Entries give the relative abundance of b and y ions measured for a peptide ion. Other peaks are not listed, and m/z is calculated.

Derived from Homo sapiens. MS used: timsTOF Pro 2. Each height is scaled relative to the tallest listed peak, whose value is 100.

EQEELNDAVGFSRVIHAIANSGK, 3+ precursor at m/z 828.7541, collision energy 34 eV
mz:258.11 int:84 b2
mz:387.15 int:88 b3
mz:399.22 int:73 y8^2
mz:516.19 int:94 b4
mz:583.34 int:100 y11^2
mz:589.33 int:41 y6
mz:626.86 int:59 y12^2
mz:728.90 int:97 y14^2
mz:743.32 int:40 b6
mz:778.44 int:70 y15^2
mz:797.43 int:55 y8
mz:813.96 int:57 y16^2
mz:844.42 int:55 b15^2
mz:858.35 int:54 b7
mz:871.47 int:64 y17^2
mz:928.49 int:95 y18^2
mz:985.03 int:70 y19^2
mz:1049.56 int:65 y20^2
mz:1114.08 int:51 y21^2
mz:1169.57 int:54 b22^2
mz:1687.83 int:59 b15

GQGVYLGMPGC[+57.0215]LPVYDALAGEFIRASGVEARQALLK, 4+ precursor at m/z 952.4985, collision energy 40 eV
mz:186.09 int:15 b2
mz:243.11 int:44 b3
mz:342.18 int:41 b4
mz:400.26 int:17 y7^2
mz:464.78 int:11 y8^2
mz:505.24 int:31 b5
mz:618.32 int:71 b6
mz:621.86 int:9 y12^2
mz:675.35 int:30 b7
mz:699.91 int:12 y13^2
mz:728.48 int:9 y6
mz:756.45 int:10 y14^2
mz:799.51 int:15 y7
mz:806.39 int:100 b8
mz:829.99 int:16 y15^2
mz:894.51 int:3 y16^2
mz:903.44 int:9 b9
mz:923.02 int:10 y17^2
mz:958.54 int:16 y18^2
mz:960.46 int:3 b10
mz:1015.08 int:14 y19^2
mz:1050.60 int:11 y20^2
mz:1108.11 int:7 y21^2
mz:1120.49 int:20 b11
mz:1171.68 int:9 y11
mz:1189.65 int:9 y22^2
mz:1233.58 int:5 b12
mz:1239.18 int:8 y23^2
mz:1287.71 int:23 y24^2
mz:1344.25 int:12 y25^2
mz:1452.77 int:8 y27^2
mz:1501.30 int:13 y28^2
mz:1595.33 int:10 y30^2

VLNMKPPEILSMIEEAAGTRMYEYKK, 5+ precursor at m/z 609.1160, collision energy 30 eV
mz:438.27 int:29 y3
mz:567.31 int:42 y4
mz:586.34 int:41 b5
mz:611.85 int:54 b11^2
mz:659.33 int:100 y11^2
mz:723.86 int:66 y12^2
mz:844.92 int:53 y14^2
mz:1175.59 int:30 y9

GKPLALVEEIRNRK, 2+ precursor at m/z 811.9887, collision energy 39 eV
mz:573.36 int:100 y4
mz:686.44 int:95 y5
mz:937.54 int:74 b9
mz:1206.72 int:73 b11
mz:1340.80 int:33 y11

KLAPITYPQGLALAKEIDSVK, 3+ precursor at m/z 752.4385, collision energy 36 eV
mz:242.19 int:61 b2
mz:313.22 int:45 b3
mz:445.25 int:70 y8^2
mz:523.36 int:60 b5
mz:537.31 int:41 y10^2
mz:561.32 int:39 y5
mz:624.41 int:54 b6
mz:686.40 int:100 y13^2
mz:690.37 int:70 y6
mz:719.43 int:18 b14^2
mz:734.92 int:48 y14^2
mz:787.47 int:55 b7
mz:816.45 int:41 y15^2
mz:818.46 int:41 y7
mz:866.98 int:68 y16^2
mz:889.50 int:71 y8
mz:962.05 int:68 b18^2
mz:972.05 int:66 y18^2
mz:1002.58 int:34 y9
mz:1007.56 int:84 y19^2
mz:1064.11 int:91 y20^2
mz:1073.62 int:22 y10
mz:1182.69 int:27 b11
mz:1253.73 int:25 b12
mz:1468.84 int:25 y14

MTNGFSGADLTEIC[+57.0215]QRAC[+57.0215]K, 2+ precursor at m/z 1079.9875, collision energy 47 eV
mz:534.28 int:52 y4
mz:638.26 int:100 b6
mz:766.32 int:72 b8
mz:822.37 int:65 y6
mz:881.35 int:78 b9
mz:935.45 int:49 y7
mz:994.43 int:42 b10
mz:1095.48 int:40 b11
mz:1165.55 int:32 y9
mz:1224.52 int:13 b12
mz:1278.63 int:22 y10
mz:1337.60 int:71 b13

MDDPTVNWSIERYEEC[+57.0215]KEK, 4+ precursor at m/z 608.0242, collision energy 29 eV
mz:659.27 int:52 b6
mz:692.33 int:79 y10^2
mz:735.85 int:100 y11^2
mz:828.89 int:45 y12^2
mz:885.91 int:48 y13^2
mz:935.44 int:65 y14^2
mz:985.97 int:79 y15^2

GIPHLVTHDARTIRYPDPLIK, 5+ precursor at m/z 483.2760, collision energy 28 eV
mz:260.20 int:99 y2
mz:268.17 int:42 b3
mz:373.28 int:45 y3
mz:405.22 int:50 b4
mz:470.33 int:93 y4
mz:599.33 int:57 b11^2
mz:649.85 int:18 b12^2
mz:682.41 int:33 y6
mz:721.93 int:100 y12^2
mz:779.44 int:38 y13^2
mz:784.44 int:44 b14^2
mz:845.48 int:13 y7
mz:847.97 int:52 y14^2
mz:855.48 int:61 b8
mz:865.98 int:59 b15^2
mz:898.49 int:48 y15^2
mz:914.50 int:46 b16^2
mz:948.03 int:55 y16^2
mz:970.51 int:28 b9
mz:1004.57 int:56 y17^2
mz:1020.54 int:38 b18^2
mz:1197.65 int:5 b11

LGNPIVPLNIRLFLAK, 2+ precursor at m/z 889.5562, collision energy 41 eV
mz:382.21 int:100 b4
mz:478.30 int:5 y4
mz:495.29 int:41 b5
mz:594.36 int:57 b6
mz:691.41 int:36 b7
mz:747.49 int:74 y6
mz:804.50 int:43 b8
mz:860.57 int:24 y7
mz:974.61 int:61 y8
mz:1184.75 int:99 y10
mz:1187.73 int:20 b11
mz:1283.82 int:51 y11
mz:1560.96 int:30 b14

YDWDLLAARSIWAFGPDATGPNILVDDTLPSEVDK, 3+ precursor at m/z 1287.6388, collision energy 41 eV
mz:490.25 int:61 y4
mz:577.28 int:47 y5
mz:674.34 int:59 y6
mz:781.39 int:98 b13^2
mz:854.93 int:89 b14^2
mz:877.41 int:63 b7
mz:883.44 int:90 b15^2
mz:888.47 int:16 y8
mz:1003.49 int:25 y9
mz:1048.52 int:54 y20^2
mz:1077.03 int:72 y21^2
mz:1104.55 int:53 b9
mz:1152.56 int:52 b21^2
mz:1186.09 int:100 y23^2
mz:1217.59 int:32 y11
mz:1330.67 int:39 y12
mz:1492.75 int:52 y28^2
mz:1561.78 int:25 b13
mz:1594.29 int:42 b29^2

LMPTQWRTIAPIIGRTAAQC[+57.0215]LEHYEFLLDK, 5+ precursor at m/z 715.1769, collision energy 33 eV
mz:245.13 int:71 b2
mz:262.14 int:38 y2
mz:375.22 int:28 y3
mz:488.31 int:96 y4
mz:532.77 int:70 y8^2
mz:597.30 int:47 y9^2
mz:635.38 int:51 y5
mz:918.52 int:47 b16^2
mz:927.48 int:22 y7
mz:1026.00 int:79 y17^2
mz:1064.54 int:7 y8
mz:1133.60 int:69 b20^2
mz:1139.09 int:100 y19^2
mz:1187.61 int:68 y20^2
mz:1193.58 int:51 y9
mz:1323.19 int:6 b23^2

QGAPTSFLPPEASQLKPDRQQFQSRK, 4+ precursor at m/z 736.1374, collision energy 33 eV
mz:257.12 int:56 b3
mz:354.18 int:44 b4
mz:455.22 int:21 b5
mz:518.30 int:33 y4
mz:542.26 int:31 b6
mz:645.34 int:51 y10^2
mz:689.33 int:32 b7
mz:765.93 int:33 y12^2
mz:802.41 int:61 b8
mz:873.47 int:60 y14^2
mz:973.51 int:48 y16^2
mz:1022.04 int:73 y17^2
mz:1070.57 int:100 y18^2
mz:1127.11 int:54 y19^2
mz:1244.16 int:22 y21^2
mz:1294.68 int:36 y22^2

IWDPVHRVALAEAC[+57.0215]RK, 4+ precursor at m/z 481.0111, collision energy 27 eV
mz:267.64 int:68 y4^2
mz:367.68 int:45 y6^2
mz:415.20 int:26 b3
mz:424.23 int:54 y7^2
mz:463.24 int:35 y3
mz:502.28 int:57 b8^2
mz:534.28 int:54 y4
mz:537.80 int:29 b9^2
mz:587.33 int:50 y10^2
mz:594.34 int:33 b10^2
mz:611.32 int:35 b5
mz:655.86 int:100 y11^2
mz:663.32 int:31 y5
mz:705.39 int:80 y12^2
mz:734.36 int:77 y6
mz:748.38 int:27 b6
mz:753.92 int:57 y13^2
mz:811.43 int:40 y14^2
mz:847.45 int:22 y7
mz:918.48 int:34 y8
mz:1017.55 int:39 y9